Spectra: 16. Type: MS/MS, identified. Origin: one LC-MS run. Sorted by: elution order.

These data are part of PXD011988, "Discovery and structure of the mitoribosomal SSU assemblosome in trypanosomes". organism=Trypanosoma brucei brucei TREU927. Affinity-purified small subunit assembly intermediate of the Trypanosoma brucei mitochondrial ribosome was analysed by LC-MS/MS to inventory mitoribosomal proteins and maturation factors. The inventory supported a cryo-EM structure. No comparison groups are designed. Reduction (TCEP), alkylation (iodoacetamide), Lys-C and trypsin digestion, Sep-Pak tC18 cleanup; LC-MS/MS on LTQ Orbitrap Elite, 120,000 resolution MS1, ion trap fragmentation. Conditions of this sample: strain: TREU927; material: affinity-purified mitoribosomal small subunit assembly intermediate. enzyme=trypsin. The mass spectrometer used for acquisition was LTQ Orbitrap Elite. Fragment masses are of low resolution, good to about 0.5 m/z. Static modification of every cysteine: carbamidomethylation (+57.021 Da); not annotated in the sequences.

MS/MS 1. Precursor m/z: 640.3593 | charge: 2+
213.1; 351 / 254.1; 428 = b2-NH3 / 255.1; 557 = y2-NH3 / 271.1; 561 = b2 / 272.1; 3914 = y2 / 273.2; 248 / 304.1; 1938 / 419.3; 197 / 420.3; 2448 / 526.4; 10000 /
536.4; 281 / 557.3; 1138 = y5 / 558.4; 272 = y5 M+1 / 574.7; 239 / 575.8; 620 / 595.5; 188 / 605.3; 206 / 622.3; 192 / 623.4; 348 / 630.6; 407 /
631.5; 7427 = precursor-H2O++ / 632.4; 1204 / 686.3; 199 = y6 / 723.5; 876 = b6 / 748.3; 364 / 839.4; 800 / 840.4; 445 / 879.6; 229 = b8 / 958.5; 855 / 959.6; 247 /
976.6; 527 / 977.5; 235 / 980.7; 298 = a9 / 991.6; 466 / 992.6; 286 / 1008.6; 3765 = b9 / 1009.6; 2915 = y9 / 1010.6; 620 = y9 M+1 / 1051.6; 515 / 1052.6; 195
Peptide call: NRPLLEVGEPR (confidence 99%)
Precursor error: -0.3 ppm
Intensity explained: 49%
Backbone bonds with an ion: 5 of 10
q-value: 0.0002

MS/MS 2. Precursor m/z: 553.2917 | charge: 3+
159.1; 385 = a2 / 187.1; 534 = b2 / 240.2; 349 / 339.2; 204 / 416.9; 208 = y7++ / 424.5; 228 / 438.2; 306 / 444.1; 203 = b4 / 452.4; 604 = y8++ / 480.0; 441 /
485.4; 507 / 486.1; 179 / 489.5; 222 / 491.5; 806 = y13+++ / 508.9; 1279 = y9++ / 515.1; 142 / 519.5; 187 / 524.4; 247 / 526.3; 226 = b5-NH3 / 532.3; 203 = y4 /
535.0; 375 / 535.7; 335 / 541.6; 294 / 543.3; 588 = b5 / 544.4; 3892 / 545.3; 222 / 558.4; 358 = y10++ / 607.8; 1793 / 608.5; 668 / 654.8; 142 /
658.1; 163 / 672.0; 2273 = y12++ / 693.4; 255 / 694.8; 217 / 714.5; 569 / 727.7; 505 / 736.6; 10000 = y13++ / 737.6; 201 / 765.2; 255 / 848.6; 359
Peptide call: SVEQVVLANGESNRR (confidence 99%)
Precursor error: -0.6 ppm
Intensity explained: 57%
Backbone bonds with an ion: 8 of 14
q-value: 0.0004

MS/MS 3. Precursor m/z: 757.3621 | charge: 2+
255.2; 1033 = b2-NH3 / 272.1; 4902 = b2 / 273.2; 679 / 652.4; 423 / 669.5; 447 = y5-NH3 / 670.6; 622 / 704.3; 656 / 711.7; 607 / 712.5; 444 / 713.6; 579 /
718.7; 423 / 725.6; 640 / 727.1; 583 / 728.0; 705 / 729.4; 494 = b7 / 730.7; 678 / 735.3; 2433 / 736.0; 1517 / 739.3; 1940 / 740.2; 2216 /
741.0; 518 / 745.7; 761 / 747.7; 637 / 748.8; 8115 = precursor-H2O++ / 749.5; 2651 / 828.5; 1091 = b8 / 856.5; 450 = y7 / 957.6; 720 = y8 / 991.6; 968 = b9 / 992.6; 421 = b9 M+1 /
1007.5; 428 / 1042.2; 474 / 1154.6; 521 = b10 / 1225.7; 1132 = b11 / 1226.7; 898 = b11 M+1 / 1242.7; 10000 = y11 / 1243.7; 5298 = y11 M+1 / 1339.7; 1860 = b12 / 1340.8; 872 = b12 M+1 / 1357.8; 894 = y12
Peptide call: RDPGMTAVYYANR (confidence 99%)
Precursor error: -3.1 ppm
Intensity explained: 66%
Backbone bonds with an ion: 10 of 12
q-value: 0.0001

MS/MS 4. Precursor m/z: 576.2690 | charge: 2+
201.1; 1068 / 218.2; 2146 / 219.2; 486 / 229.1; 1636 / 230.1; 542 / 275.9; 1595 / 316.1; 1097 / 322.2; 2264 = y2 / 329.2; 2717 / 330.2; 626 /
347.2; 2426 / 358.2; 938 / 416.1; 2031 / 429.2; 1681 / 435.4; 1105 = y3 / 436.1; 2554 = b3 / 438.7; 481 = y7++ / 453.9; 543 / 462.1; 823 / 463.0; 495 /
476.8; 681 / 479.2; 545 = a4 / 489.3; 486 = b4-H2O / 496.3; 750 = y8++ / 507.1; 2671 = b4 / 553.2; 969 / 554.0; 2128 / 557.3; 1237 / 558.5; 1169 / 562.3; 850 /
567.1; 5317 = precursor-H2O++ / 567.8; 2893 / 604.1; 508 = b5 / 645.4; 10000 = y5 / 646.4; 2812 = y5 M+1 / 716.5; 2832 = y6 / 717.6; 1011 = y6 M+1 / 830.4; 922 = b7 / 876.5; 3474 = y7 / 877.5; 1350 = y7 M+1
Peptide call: CDCAPLLFR (confidence 99%)
Precursor error: -2.5 ppm
Intensity explained: 56%
Backbone bonds with an ion: 7 of 8
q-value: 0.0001

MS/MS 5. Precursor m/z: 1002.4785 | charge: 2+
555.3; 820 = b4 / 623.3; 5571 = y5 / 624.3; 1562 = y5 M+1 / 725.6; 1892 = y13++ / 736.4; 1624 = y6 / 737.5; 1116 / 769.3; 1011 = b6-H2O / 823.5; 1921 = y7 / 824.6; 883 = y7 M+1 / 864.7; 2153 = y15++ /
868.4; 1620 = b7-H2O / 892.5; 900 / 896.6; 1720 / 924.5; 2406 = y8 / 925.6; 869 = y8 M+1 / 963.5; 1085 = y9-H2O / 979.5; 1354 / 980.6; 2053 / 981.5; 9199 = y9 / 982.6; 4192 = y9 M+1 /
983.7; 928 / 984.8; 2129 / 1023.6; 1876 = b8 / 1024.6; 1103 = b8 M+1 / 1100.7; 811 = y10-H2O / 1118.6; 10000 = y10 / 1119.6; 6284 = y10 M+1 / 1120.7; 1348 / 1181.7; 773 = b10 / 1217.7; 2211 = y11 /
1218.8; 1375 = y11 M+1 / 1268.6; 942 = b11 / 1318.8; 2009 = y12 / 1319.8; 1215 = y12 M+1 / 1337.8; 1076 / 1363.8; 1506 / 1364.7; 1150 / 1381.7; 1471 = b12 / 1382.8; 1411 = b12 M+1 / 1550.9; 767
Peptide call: YLYDMTVHGTSLPSTYR (confidence 99%)
Precursor error: -1.7 ppm
Intensity explained: 81%
Backbone bonds with an ion: 10 of 16
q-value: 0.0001

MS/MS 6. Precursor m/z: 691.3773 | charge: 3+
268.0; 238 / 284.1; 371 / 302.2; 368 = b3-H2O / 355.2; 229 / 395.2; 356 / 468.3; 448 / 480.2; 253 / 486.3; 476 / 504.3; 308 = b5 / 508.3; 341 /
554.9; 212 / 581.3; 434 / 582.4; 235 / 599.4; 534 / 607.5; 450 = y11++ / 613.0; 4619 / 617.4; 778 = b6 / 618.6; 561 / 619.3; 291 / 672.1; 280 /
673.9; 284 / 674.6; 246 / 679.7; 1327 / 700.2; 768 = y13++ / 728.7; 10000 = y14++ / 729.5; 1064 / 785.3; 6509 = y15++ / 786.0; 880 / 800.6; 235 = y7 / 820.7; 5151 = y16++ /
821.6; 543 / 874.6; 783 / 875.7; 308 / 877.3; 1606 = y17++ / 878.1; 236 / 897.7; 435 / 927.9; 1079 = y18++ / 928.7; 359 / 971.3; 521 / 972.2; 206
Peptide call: MSTLALGGQEGNLALEALKR (confidence 99%)
Precursor error: +0.2 ppm
Intensity explained: 61%
Backbone bonds with an ion: 8 of 19
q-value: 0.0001

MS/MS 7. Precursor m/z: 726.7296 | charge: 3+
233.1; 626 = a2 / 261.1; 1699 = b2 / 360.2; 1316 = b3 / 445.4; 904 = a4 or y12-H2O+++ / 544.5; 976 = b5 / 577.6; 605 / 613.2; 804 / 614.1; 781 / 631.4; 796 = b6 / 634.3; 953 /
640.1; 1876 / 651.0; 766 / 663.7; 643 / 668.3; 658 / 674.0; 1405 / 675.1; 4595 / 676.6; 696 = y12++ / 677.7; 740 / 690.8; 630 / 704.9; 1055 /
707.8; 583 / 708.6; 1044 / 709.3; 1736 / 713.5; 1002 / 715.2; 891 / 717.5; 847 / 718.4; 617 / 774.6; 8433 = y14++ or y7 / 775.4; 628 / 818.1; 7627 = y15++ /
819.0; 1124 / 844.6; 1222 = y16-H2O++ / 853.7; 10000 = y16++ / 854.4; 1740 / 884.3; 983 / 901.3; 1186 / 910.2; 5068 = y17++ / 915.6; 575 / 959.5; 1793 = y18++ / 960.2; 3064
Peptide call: LFVIASPVGPYYPSGMKPVR (confidence 90%)
Precursor error: -1.7 ppm
Intensity explained: 57%
Backbone bonds with an ion: 6 of 19
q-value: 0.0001

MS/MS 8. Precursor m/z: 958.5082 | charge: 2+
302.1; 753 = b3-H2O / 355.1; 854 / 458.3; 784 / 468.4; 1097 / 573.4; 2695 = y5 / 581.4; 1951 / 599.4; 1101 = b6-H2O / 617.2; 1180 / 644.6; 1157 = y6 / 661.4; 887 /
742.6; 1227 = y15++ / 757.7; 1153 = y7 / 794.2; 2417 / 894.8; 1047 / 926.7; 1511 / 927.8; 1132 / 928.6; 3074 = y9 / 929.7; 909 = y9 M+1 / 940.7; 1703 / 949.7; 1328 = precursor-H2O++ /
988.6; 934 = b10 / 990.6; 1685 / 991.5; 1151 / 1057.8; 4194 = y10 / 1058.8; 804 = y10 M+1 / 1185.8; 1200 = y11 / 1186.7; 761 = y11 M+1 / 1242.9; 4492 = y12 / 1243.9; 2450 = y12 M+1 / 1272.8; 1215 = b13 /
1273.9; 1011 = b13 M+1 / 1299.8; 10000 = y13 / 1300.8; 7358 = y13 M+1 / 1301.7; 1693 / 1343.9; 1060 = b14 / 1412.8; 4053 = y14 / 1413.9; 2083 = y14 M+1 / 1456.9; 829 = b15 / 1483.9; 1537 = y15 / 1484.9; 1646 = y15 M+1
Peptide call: MSTLALGGQEGNLALEALK (confidence 99%)
Precursor error: -3.5 ppm
Intensity explained: 76%
Backbone bonds with an ion: 11 of 18
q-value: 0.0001

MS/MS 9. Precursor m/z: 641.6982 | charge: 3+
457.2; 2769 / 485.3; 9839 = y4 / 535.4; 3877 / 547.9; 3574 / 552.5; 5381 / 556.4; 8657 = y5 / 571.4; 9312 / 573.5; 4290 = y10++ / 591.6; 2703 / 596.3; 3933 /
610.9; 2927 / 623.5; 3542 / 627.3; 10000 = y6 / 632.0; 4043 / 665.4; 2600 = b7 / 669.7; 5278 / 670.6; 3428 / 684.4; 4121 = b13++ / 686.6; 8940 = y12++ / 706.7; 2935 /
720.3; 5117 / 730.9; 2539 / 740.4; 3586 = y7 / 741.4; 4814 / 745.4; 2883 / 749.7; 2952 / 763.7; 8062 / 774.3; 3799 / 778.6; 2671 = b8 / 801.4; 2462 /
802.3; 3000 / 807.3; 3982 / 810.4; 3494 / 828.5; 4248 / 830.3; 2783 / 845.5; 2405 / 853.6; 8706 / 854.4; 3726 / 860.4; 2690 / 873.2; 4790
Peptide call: NAPVAVLLYNQLAAPNVR (confidence 90%)
Precursor error: -0.5 ppm
Intensity explained: 30%
Backbone bonds with an ion: 7 of 17
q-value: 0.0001

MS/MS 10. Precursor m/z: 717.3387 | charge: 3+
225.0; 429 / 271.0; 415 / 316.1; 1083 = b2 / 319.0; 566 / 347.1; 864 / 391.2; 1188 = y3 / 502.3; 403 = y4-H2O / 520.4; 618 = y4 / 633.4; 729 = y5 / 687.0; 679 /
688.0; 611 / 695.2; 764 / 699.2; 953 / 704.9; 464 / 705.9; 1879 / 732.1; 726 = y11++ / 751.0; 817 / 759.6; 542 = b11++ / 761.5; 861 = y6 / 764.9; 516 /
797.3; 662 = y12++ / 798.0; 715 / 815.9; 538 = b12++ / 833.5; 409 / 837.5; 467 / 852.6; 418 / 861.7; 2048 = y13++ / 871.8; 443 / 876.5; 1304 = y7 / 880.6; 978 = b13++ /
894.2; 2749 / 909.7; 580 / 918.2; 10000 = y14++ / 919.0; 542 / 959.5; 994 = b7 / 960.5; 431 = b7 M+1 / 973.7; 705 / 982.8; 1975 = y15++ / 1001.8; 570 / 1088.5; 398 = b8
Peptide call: WELQMRDEWDQLEPFK (confidence 99%)
Precursor error: +0.2 ppm
Intensity explained: 61%
Backbone bonds with an ion: 12 of 15
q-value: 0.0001

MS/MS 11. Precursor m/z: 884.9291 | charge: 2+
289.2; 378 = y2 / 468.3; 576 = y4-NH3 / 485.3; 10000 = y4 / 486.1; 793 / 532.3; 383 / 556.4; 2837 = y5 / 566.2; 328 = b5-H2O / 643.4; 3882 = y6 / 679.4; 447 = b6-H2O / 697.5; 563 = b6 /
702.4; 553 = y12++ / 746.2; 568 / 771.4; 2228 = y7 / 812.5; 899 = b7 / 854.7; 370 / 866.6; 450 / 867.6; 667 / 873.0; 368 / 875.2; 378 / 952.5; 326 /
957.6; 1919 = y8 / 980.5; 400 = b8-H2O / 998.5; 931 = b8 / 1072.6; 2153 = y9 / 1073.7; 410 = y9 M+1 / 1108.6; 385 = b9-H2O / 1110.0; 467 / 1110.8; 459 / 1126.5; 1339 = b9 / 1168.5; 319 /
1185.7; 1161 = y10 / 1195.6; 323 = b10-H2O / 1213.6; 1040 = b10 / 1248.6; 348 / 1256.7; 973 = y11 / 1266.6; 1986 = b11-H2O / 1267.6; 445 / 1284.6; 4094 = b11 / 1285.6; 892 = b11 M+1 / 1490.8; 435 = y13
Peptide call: MFSFALDWQSAPVNR (confidence 99%)
Precursor error: +1.9 ppm
Intensity explained: 87%
Backbone bonds with an ion: 11 of 14
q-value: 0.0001

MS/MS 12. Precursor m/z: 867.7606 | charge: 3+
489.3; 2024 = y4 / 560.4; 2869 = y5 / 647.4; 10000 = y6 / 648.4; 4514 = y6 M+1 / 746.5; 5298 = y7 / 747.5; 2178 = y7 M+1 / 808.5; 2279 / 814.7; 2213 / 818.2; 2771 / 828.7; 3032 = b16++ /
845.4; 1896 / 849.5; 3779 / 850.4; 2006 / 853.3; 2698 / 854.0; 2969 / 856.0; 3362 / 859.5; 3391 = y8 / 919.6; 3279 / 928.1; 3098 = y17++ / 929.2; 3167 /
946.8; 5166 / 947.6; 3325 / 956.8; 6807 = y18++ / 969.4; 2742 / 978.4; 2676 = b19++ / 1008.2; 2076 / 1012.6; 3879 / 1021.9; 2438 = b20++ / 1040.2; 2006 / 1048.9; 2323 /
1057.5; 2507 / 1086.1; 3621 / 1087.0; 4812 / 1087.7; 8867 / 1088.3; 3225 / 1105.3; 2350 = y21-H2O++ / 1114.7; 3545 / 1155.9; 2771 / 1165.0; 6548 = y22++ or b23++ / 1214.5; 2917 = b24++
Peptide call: GESTGEEGTESVEHILSLVSASQVR (confidence 90%)
Precursor error: +1.3 ppm
Intensity explained: 43%
Backbone bonds with an ion: 9 of 24
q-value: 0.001

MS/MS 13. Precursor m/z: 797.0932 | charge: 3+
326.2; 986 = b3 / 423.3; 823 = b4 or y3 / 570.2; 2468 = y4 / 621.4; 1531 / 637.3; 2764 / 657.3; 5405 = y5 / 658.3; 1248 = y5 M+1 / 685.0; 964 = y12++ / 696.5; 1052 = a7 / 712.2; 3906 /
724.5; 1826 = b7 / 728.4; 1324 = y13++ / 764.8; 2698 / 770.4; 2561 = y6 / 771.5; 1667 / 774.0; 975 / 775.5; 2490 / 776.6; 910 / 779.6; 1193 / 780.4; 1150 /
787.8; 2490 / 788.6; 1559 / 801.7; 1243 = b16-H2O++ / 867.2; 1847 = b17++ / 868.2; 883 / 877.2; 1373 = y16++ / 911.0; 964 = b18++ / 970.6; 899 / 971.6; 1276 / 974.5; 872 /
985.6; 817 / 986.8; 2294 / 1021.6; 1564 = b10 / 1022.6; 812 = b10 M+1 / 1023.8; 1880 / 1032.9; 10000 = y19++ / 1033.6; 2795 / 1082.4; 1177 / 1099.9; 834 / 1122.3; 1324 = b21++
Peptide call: LLVPDVSPLSPTAESLLSM(+15.99)FEK (confidence 99%)
Precursor error: +3.3 ppm
Intensity explained: 50%
Backbone bonds with an ion: 9 of 21
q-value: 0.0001

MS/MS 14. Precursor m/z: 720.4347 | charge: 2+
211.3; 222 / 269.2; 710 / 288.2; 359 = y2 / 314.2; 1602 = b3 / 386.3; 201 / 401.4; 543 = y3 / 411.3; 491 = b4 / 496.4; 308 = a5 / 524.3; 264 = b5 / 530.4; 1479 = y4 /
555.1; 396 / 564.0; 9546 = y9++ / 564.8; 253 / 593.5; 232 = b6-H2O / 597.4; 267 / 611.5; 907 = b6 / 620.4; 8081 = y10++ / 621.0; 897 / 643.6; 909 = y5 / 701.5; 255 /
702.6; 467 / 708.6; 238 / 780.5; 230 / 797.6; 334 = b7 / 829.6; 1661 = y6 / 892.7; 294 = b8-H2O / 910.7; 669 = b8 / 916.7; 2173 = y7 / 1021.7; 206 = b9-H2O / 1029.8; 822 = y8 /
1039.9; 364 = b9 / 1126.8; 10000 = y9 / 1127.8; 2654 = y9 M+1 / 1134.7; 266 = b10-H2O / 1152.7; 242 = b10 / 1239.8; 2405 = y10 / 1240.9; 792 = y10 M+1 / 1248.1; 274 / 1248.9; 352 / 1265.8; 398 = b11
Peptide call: TVLPLSWLELLR (confidence 99%)
Precursor error: +0.0 ppm
Intensity explained: 91%
Backbone bonds with an ion: 10 of 11
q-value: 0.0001

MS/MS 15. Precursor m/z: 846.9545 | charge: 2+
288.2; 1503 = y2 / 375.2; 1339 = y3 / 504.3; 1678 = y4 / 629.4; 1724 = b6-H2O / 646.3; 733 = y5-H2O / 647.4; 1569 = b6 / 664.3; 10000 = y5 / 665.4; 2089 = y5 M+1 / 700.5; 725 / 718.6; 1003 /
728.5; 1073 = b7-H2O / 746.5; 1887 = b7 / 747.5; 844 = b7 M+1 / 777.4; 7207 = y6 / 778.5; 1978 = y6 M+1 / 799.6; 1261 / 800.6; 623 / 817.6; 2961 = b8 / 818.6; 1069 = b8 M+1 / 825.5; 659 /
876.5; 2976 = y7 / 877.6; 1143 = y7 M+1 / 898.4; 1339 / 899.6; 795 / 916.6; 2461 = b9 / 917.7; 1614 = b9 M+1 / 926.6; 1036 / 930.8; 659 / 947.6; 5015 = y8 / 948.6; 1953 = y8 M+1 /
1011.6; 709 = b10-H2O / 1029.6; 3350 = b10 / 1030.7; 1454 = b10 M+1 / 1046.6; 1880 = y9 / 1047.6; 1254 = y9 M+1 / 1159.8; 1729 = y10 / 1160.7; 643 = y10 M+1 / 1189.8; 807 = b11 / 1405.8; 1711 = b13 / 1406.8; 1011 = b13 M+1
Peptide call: EAVSFLVAVLCESIR (confidence 99%)
Precursor error: +1.7 ppm
Intensity explained: 89%
Backbone bonds with an ion: 9 of 14
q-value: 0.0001

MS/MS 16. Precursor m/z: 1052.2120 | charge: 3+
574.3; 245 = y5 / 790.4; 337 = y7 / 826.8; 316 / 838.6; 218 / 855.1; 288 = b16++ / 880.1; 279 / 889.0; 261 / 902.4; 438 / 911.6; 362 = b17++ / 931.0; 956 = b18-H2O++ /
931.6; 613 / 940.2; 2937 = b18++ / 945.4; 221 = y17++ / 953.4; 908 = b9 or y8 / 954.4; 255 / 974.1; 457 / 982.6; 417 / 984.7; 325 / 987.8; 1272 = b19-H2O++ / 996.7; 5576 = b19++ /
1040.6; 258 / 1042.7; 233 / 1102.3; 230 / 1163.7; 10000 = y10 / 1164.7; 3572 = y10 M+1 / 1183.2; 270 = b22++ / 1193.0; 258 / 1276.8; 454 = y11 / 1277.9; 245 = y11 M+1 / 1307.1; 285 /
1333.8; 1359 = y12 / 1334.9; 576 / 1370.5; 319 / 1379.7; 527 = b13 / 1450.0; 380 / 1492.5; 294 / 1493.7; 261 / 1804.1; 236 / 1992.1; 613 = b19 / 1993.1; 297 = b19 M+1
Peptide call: DAENLAAMHAELILDTLGIPIYTDSALQR (confidence 90%)
Precursor error: +4.0 ppm
Intensity explained: 82%
Backbone bonds with an ion: 8 of 28
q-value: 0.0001